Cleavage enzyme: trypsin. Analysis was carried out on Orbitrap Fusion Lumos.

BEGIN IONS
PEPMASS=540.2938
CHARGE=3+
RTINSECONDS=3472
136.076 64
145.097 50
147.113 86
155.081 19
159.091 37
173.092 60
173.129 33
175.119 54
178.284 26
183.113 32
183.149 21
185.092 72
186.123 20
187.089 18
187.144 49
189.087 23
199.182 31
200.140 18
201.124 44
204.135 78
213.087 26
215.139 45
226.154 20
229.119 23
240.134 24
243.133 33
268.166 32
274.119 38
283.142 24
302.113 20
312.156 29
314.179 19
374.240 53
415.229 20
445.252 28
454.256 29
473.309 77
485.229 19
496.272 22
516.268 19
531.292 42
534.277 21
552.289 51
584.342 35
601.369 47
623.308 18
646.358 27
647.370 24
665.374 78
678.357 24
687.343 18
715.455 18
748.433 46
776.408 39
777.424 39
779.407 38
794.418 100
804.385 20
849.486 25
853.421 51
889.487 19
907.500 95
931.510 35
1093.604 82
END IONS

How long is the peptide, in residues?
The peptide is 15 residues long.

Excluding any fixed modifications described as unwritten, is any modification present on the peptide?
No, nothing to report.

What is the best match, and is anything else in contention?
DPGQKPFTFQVGLGK
Conf.: 0.99

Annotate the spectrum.
* 147.113 = y1
* 185.092 = a2
* 186.123 = y2-H2O
* 204.135 = y2
* 213.087 = b2
* 283.142 = internal PGQ
* 312.156 = b6 2+
* 374.240 = y4
* 473.309 = y5
* 584.342 = y6-NH3
* 601.369 = y6
* 623.308 = b6
* 748.433 = y7
* 849.486 = y8
* 853.421 = b8-H2O
* 1093.604 = y10

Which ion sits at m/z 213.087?
The peak at m/z 213.087 is b2: the first 2 residues (DP), charge 1+.